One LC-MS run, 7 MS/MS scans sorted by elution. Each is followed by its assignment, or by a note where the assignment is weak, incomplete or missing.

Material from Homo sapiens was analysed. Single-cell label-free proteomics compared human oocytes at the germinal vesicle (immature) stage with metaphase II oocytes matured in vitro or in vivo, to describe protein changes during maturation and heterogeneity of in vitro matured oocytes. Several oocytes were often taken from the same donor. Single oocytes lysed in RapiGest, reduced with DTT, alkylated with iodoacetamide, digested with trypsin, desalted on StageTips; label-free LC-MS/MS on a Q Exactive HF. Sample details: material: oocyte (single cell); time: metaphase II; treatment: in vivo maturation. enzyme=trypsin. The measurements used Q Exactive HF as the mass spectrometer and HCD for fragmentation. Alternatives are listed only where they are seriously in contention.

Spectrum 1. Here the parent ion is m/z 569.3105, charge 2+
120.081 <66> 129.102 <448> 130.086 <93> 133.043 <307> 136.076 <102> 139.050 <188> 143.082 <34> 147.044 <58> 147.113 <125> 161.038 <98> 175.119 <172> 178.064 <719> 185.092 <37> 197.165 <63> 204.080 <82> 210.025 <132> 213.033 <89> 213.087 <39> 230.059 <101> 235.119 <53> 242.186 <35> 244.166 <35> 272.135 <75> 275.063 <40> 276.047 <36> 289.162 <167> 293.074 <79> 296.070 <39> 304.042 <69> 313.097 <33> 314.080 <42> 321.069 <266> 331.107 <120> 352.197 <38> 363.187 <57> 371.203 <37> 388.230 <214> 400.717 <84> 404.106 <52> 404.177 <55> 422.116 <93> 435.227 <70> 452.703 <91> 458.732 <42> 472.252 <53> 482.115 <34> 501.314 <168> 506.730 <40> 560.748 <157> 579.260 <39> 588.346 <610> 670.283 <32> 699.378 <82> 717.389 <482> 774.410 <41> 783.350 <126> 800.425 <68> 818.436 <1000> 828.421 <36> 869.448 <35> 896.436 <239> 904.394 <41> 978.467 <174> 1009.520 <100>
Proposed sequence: KLLGFSESEK [high]
PTMs: none
Calculated mass: 1136.6077 Da
Precursor error: -1.1 ppm
Bond coverage: 6 of 9
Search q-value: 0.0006
Source protein: NACHT, LRR and PYD domains-containing protein 9 (NLRP9, Q7RTR0)
Protein's organism: Homo sapiens
Measured neutral mass: 1136.606 Da
Marked peaks:
129.10	y1-H2O
896.44	y8
783.35	y7
147.11	y1
1009.52	y9
130.09	y1-NH3
120.08	imm(F)
363.19	y3
579.26	y5
242.19	b2

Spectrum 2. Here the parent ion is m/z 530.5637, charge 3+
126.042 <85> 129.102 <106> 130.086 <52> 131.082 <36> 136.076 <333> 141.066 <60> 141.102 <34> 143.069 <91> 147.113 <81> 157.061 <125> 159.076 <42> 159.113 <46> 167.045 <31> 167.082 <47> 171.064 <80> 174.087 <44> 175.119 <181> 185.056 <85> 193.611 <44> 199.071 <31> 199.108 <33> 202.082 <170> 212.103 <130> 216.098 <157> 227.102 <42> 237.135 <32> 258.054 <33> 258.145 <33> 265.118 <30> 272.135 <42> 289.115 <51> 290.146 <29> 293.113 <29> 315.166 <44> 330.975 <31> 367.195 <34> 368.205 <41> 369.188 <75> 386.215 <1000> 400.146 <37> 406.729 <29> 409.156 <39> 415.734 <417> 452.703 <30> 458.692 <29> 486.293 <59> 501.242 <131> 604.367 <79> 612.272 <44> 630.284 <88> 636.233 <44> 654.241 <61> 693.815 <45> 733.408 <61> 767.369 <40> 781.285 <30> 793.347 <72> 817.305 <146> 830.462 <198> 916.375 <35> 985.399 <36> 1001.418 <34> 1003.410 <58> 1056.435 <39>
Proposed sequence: SNSQVASVYEDPNR plus an aluminium ion in place of three protons (+23.958 Da), site not determined [high]
Source protein: Inactive protein-arginine deiminase type-6 (PADI6, Q6TGC4)
Protein's organism: Homo sapiens
Measured neutral mass: 1588.669 Da
Marked peaks:
386.22	y3
136.08	imm(Y)
175.12	y1
202.08	b2
216.10	int. SQ
817.31	y6
501.24	y4
212.10	int. PN
185.06	b2-NH3
369.19	y3-NH3
654.24	y5
141.07	int. AS-H2O
1003.41	y8
289.12	b3
174.09	a2
315.17	int. SQV
193.61	y3^2
636.23	y5-H2O
159.08	int. AS
272.14	y2-NH3
368.21	y3-H2O
409.16	y6^2
1056.44	y9-H2O
400.15	b4-NH3
131.08	int. AS-CO
985.40	y8-H2O
916.38	y7
258.15	int. VAS
458.69	y7^2

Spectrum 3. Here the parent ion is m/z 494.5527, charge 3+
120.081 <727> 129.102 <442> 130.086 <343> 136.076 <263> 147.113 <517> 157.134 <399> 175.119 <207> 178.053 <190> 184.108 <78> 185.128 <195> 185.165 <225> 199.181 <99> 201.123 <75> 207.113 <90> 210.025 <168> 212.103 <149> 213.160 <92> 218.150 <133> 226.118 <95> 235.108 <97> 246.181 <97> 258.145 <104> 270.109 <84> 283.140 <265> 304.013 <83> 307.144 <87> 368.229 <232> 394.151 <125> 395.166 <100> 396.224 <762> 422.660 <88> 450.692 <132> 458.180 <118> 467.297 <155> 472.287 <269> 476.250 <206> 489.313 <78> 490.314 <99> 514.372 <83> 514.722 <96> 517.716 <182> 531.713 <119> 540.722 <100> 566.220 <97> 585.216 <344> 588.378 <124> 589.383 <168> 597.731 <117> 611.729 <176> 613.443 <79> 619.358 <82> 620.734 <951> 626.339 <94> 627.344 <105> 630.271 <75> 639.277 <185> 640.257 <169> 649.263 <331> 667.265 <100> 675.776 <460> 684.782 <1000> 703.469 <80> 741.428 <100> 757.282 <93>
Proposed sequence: no peptide assigned
Measured neutral mass: 1480.636 Da

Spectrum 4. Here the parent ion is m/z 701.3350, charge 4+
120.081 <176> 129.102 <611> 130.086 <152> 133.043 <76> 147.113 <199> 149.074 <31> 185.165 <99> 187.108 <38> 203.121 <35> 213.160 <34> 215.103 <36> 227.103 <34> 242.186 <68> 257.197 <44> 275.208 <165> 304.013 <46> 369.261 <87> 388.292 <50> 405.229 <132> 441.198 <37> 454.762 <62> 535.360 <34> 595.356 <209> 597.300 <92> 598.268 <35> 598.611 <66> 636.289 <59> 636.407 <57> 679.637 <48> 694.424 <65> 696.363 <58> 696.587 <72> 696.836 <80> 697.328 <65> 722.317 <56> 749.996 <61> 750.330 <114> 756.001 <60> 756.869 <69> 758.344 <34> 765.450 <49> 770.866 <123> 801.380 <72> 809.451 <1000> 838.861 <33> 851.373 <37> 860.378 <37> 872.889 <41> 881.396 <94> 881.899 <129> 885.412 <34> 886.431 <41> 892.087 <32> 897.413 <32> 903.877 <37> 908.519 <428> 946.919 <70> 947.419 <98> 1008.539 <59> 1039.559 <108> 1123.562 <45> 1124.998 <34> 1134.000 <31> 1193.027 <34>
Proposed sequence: LVRPEVDVMC(cam)TAFHDNEETFLKK plus an aluminium ion in place of three protons (+23.958 Da), site not determined [high]
Source protein: Albumin (ALB, P02768)
Protein's organism: Homo sapiens
Measured neutral mass: 2801.311 Da
Marked peaks:
809.45	b7
129.10	y1-H2O
908.52	b8
595.36	b5
147.11	y1
120.08	imm(F)
275.21	y2
130.09	y1-NH3
405.23	b7^2
1039.56	b9
185.17	a2
369.26	b3
696.84	precursor-H2O^4
133.04	imm(C(cam))
242.19	int. LK
694.42	b6
454.76	b8^2
1008.54	y8
636.41	y5
388.29	y3
765.45	y6
257.20	y2-H2O
187.11	int. VD-CO
441.20	int. PEVD
215.10	int. VD
213.16	b2
227.10	int. PE
535.36	y4

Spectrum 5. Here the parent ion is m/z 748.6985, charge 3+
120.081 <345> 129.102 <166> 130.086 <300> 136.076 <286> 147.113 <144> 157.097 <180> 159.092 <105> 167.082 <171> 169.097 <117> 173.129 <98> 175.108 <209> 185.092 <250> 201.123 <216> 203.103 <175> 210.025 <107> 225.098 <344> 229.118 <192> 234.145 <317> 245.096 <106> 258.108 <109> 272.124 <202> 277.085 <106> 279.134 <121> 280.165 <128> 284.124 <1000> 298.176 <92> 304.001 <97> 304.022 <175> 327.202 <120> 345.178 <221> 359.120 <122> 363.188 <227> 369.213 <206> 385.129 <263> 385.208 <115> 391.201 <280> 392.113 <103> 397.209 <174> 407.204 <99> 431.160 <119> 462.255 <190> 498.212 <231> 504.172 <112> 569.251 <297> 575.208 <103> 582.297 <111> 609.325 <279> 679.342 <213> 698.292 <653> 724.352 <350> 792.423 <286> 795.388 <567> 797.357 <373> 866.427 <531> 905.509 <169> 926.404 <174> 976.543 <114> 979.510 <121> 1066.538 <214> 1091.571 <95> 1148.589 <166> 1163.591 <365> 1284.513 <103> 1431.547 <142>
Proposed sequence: TTSLILDTPQAADLDEFPM(ox)K and a sodium ion in place of a proton (+21.982 Da), position not fixed by the fragments [low]
Measured neutral mass: 2243.074 Da
Marked peaks:
1163.59	b11
120.08	imm(F)
130.09	y1-NH3
391.20	y3
185.09	b2-H2O
175.11	a2
272.12	b3-H2O
203.10	b2
129.10	y1-H2O
147.11	y1
327.20	y3-CH4SO
385.21	b4-H2O

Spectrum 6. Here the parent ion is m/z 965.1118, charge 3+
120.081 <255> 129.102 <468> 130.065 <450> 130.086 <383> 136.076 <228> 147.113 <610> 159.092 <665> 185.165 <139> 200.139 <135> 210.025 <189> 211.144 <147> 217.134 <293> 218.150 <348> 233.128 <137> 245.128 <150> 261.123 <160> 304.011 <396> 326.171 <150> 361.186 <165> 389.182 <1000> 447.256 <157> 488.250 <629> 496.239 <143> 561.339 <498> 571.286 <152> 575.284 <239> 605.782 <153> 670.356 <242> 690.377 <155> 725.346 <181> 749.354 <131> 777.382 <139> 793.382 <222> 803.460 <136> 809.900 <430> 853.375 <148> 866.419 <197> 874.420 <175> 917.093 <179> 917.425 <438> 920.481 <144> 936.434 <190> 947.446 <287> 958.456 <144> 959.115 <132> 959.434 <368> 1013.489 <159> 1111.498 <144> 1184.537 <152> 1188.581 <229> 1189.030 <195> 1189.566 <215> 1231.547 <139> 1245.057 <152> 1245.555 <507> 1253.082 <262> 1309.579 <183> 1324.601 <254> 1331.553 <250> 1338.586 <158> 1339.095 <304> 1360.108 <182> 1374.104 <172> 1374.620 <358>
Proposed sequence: SGPFGQVFRPDNFIFGQC(cam)GAGNNWAK, carrying a sodium ion in place of a proton (+21.982 Da) at an undetermined site [low]
Measured neutral mass: 2892.314 Da
Marked peaks:
389.18	b4
159.09	imm(W)
147.11	y1
1245.56	b23^2
129.10	y1-H2O
917.43	y24^3 isotope
130.09	y1-NH3
959.43	y17^2
218.15	y2
1339.10	b24^2 isotope
1253.08	y22^2
120.08	imm(F)
1324.60	b12
866.42	b15^2
1309.58	y12
917.09	y24^3
1374.10	b25^2
361.19	a4
1338.59	b24^2
605.78	b11^2
200.14	y2-H2O
959.12	precursor-H2O^3

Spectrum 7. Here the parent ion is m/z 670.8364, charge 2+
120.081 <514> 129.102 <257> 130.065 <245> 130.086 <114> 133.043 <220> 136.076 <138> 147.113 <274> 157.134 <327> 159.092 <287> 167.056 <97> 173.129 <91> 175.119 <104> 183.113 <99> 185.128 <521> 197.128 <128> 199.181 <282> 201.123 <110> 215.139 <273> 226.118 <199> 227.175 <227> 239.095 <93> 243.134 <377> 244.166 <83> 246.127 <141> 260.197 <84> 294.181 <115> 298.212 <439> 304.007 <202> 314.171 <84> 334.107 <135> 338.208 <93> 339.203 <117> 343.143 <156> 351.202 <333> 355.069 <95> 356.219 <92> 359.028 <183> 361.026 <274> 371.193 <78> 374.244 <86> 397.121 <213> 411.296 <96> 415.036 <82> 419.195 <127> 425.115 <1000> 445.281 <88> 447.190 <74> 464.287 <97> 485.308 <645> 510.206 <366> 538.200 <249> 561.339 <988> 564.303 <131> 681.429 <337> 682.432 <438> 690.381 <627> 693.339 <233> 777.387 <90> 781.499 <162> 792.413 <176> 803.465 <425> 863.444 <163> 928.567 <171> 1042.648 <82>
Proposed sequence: IC(triox)C(cam)LLEPLGFK [high]
PTMs: trioxidation on C2 and carbamidomethylation on C3
Calculated mass: 1339.6516 Da
Precursor error: +5.0 ppm
Bond coverage: 8 of 10
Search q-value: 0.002
Source protein: Inactive protein-arginine deiminase type-6 (PADI6, Q6TGC4)
Protein's organism: Homo sapiens
Measured neutral mass: 1339.658 Da
Marked peaks:
425.12	b3
561.34	y5
690.38	y6
120.08	imm(F)
803.47	y7
510.21	a4
351.20	y3
147.11	y1
129.10	y1-H2O
538.20	b4
133.04	imm(C(cam))
397.12	a3
294.18	y2
130.09	y1-NH3
464.29	y4
338.21	int. LLE-H2O
356.22	int. LLE